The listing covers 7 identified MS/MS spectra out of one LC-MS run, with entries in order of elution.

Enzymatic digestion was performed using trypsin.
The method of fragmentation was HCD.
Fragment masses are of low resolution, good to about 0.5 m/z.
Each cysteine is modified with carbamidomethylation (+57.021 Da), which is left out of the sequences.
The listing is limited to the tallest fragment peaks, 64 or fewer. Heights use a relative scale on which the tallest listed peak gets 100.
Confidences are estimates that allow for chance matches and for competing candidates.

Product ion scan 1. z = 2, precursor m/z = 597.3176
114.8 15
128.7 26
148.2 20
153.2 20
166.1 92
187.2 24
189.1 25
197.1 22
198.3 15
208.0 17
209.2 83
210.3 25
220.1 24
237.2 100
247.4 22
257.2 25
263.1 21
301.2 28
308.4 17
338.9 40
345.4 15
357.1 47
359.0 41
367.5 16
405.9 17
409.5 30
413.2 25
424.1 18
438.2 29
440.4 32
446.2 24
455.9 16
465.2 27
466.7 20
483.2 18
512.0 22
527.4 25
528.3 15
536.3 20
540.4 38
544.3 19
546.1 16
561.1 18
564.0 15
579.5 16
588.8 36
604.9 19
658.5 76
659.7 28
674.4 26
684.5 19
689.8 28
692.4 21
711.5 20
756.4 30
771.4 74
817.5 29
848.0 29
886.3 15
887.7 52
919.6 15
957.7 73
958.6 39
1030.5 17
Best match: VHADIPSAQQK
Reliability: 0.99
PTMs: none
Explained intensity: 32%
Measured neutral mass: 1192.621 Da
Residues the ladder does not order: V1-H2, P6-Q9, Q10-K11
Peak assignments:
114.8 15 unassigned
128.7 26 unassigned
148.2 20 unassigned
153.2 20 unassigned
166.1 92 unassigned
187.2 24 unassigned
189.1 25 unassigned
197.1 22 unassigned
198.3 15 unassigned
208.0 17 unassigned
209.2 83 a2
210.3 25 unassigned
220.1 24 unassigned
237.2 100 b2
247.4 22 unassigned
257.2 25 y2-H2O
263.1 21 unassigned
301.2 28 unassigned
308.4 17 b3
338.9 40 unassigned
345.4 15 unassigned
357.1 47 unassigned
359.0 41 unassigned
367.5 16 unassigned
405.9 17 unassigned
409.5 30 unassigned
413.2 25 unassigned
424.1 18 unassigned
438.2 29 unassigned
440.4 32 unassigned
446.2 24 unassigned
455.9 16 unassigned
465.2 27 unassigned
466.7 20 unassigned
483.2 18 unassigned
512.0 22 unassigned
527.4 25 unassigned
528.3 15 unassigned
536.3 20 b5
540.4 38 unassigned
544.3 19 unassigned
546.1 16 unassigned
561.1 18 unassigned
564.0 15 unassigned
579.5 16 unassigned
588.8 36 prec-H2O++
604.9 19 unassigned
658.5 76 y6
659.7 28 y6 isotope
674.4 26 unassigned
684.5 19 unassigned
689.8 28 unassigned
692.4 21 unassigned
711.5 20 unassigned
756.4 30 unassigned
771.4 74 y7
817.5 29 unassigned
848.0 29 unassigned
886.3 15 unassigned
887.7 52 unassigned
919.6 15 b9
957.7 73 y9
958.6 39 y9 isotope
1030.5 17 b10-NH3

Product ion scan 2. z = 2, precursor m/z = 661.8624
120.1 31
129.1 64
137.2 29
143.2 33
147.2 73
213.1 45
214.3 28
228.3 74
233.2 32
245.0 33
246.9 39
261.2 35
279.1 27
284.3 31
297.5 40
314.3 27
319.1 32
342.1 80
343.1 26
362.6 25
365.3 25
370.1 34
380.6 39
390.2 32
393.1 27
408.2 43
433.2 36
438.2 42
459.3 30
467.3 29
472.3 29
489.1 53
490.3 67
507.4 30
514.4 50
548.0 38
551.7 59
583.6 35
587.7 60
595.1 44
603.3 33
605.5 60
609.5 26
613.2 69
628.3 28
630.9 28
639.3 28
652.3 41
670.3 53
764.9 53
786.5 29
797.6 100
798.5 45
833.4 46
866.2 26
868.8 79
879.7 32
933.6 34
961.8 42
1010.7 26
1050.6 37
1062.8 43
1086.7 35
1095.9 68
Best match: INNLAGHLQTNK
Reliability: 0.99
PTMs: none
Explained intensity: 36%
Organism: Deinococcus radiodurans
Measured neutral mass: 1321.710 Da
Residues the ladder does not order: none
Peak assignments:
120.1 31 unassigned
129.1 64 unassigned
137.2 29 unassigned
143.2 33 unassigned
147.2 73 y1
213.1 45 unassigned
214.3 28 unassigned
228.3 74 b2
233.2 32 unassigned
245.0 33 unassigned
246.9 39 unassigned
261.2 35 y2
279.1 27 unassigned
284.3 31 unassigned
297.5 40 unassigned
314.3 27 a3
319.1 32 unassigned
342.1 80 b3
343.1 26 unassigned
362.6 25 y3
365.3 25 unassigned
370.1 34 unassigned
380.6 39 unassigned
390.2 32 unassigned
393.1 27 unassigned
408.2 43 unassigned
433.2 36 unassigned
438.2 42 unassigned
459.3 30 unassigned
467.3 29 unassigned
472.3 29 y4-H2O
489.1 53 unassigned
490.3 67 y4
507.4 30 unassigned
514.4 50 unassigned
548.0 38 unassigned
551.7 59 unassigned
583.6 35 b6
587.7 60 unassigned
595.1 44 unassigned
603.3 33 y5
605.5 60 y11++
609.5 26 unassigned
613.2 69 unassigned
628.3 28 unassigned
630.9 28 unassigned
639.3 28 unassigned
652.3 41 unassigned
670.3 53 unassigned
764.9 53 unassigned
786.5 29 unassigned
797.6 100 y7
798.5 45 y7 isotope
833.4 46 b8
866.2 26 unassigned
868.8 79 y8
879.7 32 unassigned
933.6 34 unassigned
961.8 42 b9
1010.7 26 unassigned
1050.6 37 unassigned
1062.8 43 b10
1086.7 35 unassigned
1095.9 68 y10

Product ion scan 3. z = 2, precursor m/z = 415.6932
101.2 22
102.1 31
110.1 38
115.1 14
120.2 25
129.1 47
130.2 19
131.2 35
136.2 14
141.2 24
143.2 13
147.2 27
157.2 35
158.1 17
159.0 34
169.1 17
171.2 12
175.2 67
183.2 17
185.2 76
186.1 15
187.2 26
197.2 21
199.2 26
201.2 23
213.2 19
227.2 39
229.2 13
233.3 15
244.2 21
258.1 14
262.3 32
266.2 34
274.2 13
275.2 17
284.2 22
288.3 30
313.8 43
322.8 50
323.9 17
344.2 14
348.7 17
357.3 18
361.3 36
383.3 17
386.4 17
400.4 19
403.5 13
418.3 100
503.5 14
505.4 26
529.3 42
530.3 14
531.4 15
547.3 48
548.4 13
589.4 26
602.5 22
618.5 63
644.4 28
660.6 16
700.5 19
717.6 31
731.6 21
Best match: EGPEGWR
Reliability: 0.99
PTMs: none
Explained intensity: 31%
Measured neutral mass: 829.372 Da
Residues the ladder does not order: E1-G2
Peak assignments:
101.2 22 unassigned
102.1 31 a1
110.1 38 unassigned
115.1 14 unassigned
120.2 25 unassigned
129.1 47 unassigned
130.2 19 unassigned
131.2 35 unassigned
136.2 14 unassigned
141.2 24 unassigned
143.2 13 unassigned
147.2 27 unassigned
157.2 35 y1-H2O
158.1 17 unassigned
159.0 34 unassigned
169.1 17 b2-H2O
171.2 12 unassigned
175.2 67 y1
183.2 17 unassigned
185.2 76 unassigned
186.1 15 unassigned
187.2 26 b2
197.2 21 unassigned
199.2 26 unassigned
201.2 23 unassigned
213.2 19 unassigned
227.2 39 unassigned
229.2 13 unassigned
233.3 15 unassigned
244.2 21 unassigned
258.1 14 unassigned
262.3 32 unassigned
266.2 34 b3-H2O
274.2 13 y4++
275.2 17 unassigned
284.2 22 b3
288.3 30 unassigned
313.8 43 unassigned
322.8 50 y5++
323.9 17 unassigned
344.2 14 y2-NH3
348.7 17 unassigned
357.3 18 unassigned
361.3 36 y2
383.3 17 unassigned
386.4 17 unassigned
400.4 19 unassigned
403.5 13 unassigned
418.3 100 y3
503.5 14 unassigned
505.4 26 unassigned
529.3 42 unassigned
530.3 14 unassigned
531.4 15 unassigned
547.3 48 y4
548.4 13 y4 isotope
589.4 26 unassigned
602.5 22 unassigned
618.5 63 unassigned
644.4 28 y5
660.6 16 unassigned
700.5 19 unassigned
717.6 31 unassigned
731.6 21 unassigned

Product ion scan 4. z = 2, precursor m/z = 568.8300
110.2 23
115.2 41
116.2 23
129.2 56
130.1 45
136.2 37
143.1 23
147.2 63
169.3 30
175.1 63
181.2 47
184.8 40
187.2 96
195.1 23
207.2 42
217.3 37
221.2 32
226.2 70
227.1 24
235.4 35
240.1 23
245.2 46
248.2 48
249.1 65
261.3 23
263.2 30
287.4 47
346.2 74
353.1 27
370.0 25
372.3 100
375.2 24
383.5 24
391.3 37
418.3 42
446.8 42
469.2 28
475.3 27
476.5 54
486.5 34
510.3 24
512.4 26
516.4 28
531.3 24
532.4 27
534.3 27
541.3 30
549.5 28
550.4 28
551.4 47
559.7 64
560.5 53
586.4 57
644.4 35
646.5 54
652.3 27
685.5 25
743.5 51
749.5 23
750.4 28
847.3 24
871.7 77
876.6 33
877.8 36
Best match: QHGAVILGVSR
Reliability: 0.99
PTMs: none
Explained intensity: 24%
Organism: Deinococcus radiodurans
Measured neutral mass: 1135.645 Da
Residues the ladder does not order: Q1-H2, G3-A4, G8-S10
Peak assignments:
110.2 23 imm. H
115.2 41 unassigned
116.2 23 unassigned
129.2 56 unassigned
130.1 45 unassigned
136.2 37 unassigned
143.1 23 unassigned
147.2 63 unassigned
169.3 30 unassigned
175.1 63 y1
181.2 47 unassigned
184.8 40 unassigned
187.2 96 unassigned
195.1 23 unassigned
207.2 42 unassigned
217.3 37 unassigned
221.2 32 unassigned
226.2 70 unassigned
227.1 24 unassigned
235.4 35 unassigned
240.1 23 unassigned
245.2 46 unassigned
248.2 48 b2-H2O
249.1 65 b2-NH3
261.3 23 unassigned
263.2 30 unassigned
287.4 47 unassigned
346.2 74 unassigned
353.1 27 unassigned
370.0 25 unassigned
372.3 100 y7++
375.2 24 unassigned
383.5 24 unassigned
391.3 37 unassigned
418.3 42 y4
446.8 42 unassigned
469.2 28 unassigned
475.3 27 b5-H2O
476.5 54 unassigned
486.5 34 unassigned
510.3 24 unassigned
512.4 26 unassigned
516.4 28 unassigned
531.3 24 y5
532.4 27 unassigned
534.3 27 unassigned
541.3 30 unassigned
549.5 28 unassigned
550.4 28 unassigned
551.4 47 unassigned
559.7 64 prec-H2O++
560.5 53 unassigned
586.4 57 unassigned
644.4 35 y6
646.5 54 unassigned
652.3 27 unassigned
685.5 25 unassigned
743.5 51 y7
749.5 23 unassigned
750.4 28 unassigned
847.3 24 unassigned
871.7 77 y9
876.6 33 unassigned
877.8 36 unassigned

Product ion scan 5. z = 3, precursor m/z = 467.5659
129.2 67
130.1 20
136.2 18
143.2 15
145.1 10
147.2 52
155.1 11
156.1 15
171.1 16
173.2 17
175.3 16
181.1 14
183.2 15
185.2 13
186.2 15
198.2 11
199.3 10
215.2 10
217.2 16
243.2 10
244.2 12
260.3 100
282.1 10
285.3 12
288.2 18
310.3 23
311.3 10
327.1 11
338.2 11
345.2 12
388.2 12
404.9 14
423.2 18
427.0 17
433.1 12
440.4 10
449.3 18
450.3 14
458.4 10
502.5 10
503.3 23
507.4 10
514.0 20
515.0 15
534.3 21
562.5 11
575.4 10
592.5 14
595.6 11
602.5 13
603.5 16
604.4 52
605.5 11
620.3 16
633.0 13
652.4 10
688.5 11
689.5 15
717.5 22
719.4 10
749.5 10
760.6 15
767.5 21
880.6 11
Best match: M(ox)NIGDHITAGDIK
Reliability: 0.98
PTMs: oxidation on M1
Explained intensity: 33%
Organism: Deinococcus radiodurans
Measured neutral mass: 1399.676 Da
Residues the ladder does not order: M1-H6, A9-D11
Peak assignments:
129.2 67 y1-H2O
130.1 20 unassigned
136.2 18 unassigned
143.2 15 unassigned
145.1 10 unassigned
147.2 52 y1
155.1 11 unassigned
156.1 15 unassigned
171.1 16 unassigned
173.2 17 unassigned
175.3 16 unassigned
181.1 14 unassigned
183.2 15 unassigned
185.2 13 unassigned
186.2 15 unassigned
198.2 11 unassigned
199.3 10 unassigned
215.2 10 unassigned
217.2 16 unassigned
243.2 10 y2-NH3
244.2 12 b2-H2O
260.3 100 y2
282.1 10 unassigned
285.3 12 unassigned
288.2 18 unassigned
310.3 23 unassigned
311.3 10 unassigned
327.1 11 unassigned
338.2 11 unassigned
345.2 12 unassigned
388.2 12 unassigned
404.9 14 unassigned
423.2 18 unassigned
427.0 17 unassigned
433.1 12 unassigned
440.4 10 unassigned
449.3 18 unassigned
450.3 14 unassigned
458.4 10 unassigned
502.5 10 unassigned
503.3 23 y5
507.4 10 unassigned
514.0 20 y10++ or b10++
515.0 15 unassigned
534.3 21 unassigned
562.5 11 unassigned
575.4 10 unassigned
592.5 14 unassigned
595.6 11 unassigned
602.5 13 unassigned
603.5 16 unassigned
604.4 52 y6
605.5 11 y6 isotope
620.3 16 unassigned
633.0 13 unassigned
652.4 10 unassigned
688.5 11 unassigned
689.5 15 unassigned
717.5 22 y7
719.4 10 unassigned
749.5 10 unassigned
760.6 15 unassigned
767.5 21 unassigned
880.6 11 unassigned

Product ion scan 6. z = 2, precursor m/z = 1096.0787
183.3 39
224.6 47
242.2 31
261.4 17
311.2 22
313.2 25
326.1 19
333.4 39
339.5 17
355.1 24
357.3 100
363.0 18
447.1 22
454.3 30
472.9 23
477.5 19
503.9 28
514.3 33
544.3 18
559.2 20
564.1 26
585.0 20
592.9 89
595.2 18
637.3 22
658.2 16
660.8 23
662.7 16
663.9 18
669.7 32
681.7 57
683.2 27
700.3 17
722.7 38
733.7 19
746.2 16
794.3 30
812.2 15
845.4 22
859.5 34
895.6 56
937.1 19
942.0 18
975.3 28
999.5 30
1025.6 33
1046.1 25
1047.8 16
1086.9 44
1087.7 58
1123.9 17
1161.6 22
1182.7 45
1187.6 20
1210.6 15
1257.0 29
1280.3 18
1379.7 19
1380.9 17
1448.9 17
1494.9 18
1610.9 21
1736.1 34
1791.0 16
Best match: VPEQYQQEHVQGAINIPLK
Reliability: 0.90
PTMs: none
Explained intensity: 17%
Measured neutral mass: 2190.143 Da
Residues the ladder does not order: V1-E3, Y5-V10, Q11-A13, I14-I16, P17-K19
Peak assignments:
183.3 39 unassigned
224.6 47 unassigned
242.2 31 y2-H2O
261.4 17 unassigned
311.2 22 unassigned
313.2 25 unassigned
326.1 19 b3
333.4 39 unassigned
339.5 17 unassigned
355.1 24 unassigned
357.3 100 y3
363.0 18 unassigned
447.1 22 unassigned
454.3 30 b4
472.9 23 unassigned
477.5 19 y9++
503.9 28 unassigned
514.3 33 unassigned
544.3 18 unassigned
559.2 20 unassigned
564.1 26 unassigned
585.0 20 unassigned
592.9 89 unassigned
595.2 18 unassigned
637.3 22 unassigned
658.2 16 unassigned
660.8 23 unassigned
662.7 16 unassigned
663.9 18 unassigned
669.7 32 unassigned
681.7 57 unassigned
683.2 27 unassigned
700.3 17 unassigned
722.7 38 unassigned
733.7 19 unassigned
746.2 16 unassigned
794.3 30 unassigned
812.2 15 unassigned
845.4 22 a7
859.5 34 unassigned
895.6 56 unassigned
937.1 19 unassigned
942.0 18 unassigned
975.3 28 unassigned
999.5 30 unassigned
1025.6 33 unassigned
1046.1 25 unassigned
1047.8 16 unassigned
1086.9 44 prec-H2O++
1087.7 58 unassigned
1123.9 17 unassigned
1161.6 22 unassigned
1182.7 45 unassigned
1187.6 20 unassigned
1210.6 15 a10
1257.0 29 unassigned
1280.3 18 unassigned
1379.7 19 unassigned
1380.9 17 unassigned
1448.9 17 unassigned
1494.9 18 b13
1610.9 21 unassigned
1736.1 34 unassigned
1791.0 16 unassigned

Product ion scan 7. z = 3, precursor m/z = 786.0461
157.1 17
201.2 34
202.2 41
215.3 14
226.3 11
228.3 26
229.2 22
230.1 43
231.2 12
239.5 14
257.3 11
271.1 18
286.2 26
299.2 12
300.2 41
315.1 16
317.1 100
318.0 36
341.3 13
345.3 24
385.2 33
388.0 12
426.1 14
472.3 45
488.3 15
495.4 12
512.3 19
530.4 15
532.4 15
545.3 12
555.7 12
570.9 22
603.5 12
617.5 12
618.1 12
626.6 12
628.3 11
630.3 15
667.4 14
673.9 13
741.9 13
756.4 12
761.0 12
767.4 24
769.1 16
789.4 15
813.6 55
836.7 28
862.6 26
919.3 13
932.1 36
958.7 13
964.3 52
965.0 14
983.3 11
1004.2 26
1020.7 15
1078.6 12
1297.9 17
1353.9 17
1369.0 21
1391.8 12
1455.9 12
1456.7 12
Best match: SNDIPGAFDAANSM(ox)LVQHPEVK
Reliability: 0.90
PTMs: oxidation on M14
Explained intensity: 32%
Measured neutral mass: 2355.116 Da
Residues the ladder does not order: S1-N2, P5-A10, N12-L15, V16-H18, P19-K22
Peak assignments:
157.1 17 unassigned
201.2 34 unassigned
202.2 41 b2
215.3 14 unassigned
226.3 11 unassigned
228.3 26 y2-H2O
229.2 22 unassigned
230.1 43 unassigned
231.2 12 unassigned
239.5 14 unassigned
257.3 11 unassigned
271.1 18 unassigned
286.2 26 unassigned
299.2 12 b3-H2O
300.2 41 b3-NH3
315.1 16 unassigned
317.1 100 b3
318.0 36 unassigned
341.3 13 unassigned
345.3 24 unassigned
385.2 33 unassigned
388.0 12 unassigned
426.1 14 unassigned
472.3 45 y4
488.3 15 unassigned
495.4 12 unassigned
512.3 19 unassigned
530.4 15 b11++
532.4 15 unassigned
545.3 12 unassigned
555.7 12 unassigned
570.9 22 unassigned
603.5 12 unassigned
617.5 12 unassigned
618.1 12 unassigned
626.6 12 unassigned
628.3 11 unassigned
630.3 15 unassigned
667.4 14 unassigned
673.9 13 unassigned
741.9 13 unassigned
756.4 12 unassigned
761.0 12 b15++
767.4 24 unassigned
769.1 16 unassigned
789.4 15 unassigned
813.6 55 unassigned
836.7 28 y7
862.6 26 unassigned
919.3 13 unassigned
932.1 36 unassigned
958.7 13 unassigned
964.3 52 y18++
965.0 14 unassigned
983.3 11 unassigned
1004.2 26 unassigned
1020.7 15 y19++
1078.6 12 unassigned
1297.9 17 y11
1353.9 17 unassigned
1369.0 21 y12
1391.8 12 unassigned
1455.9 12 unassigned
1456.7 12 unassigned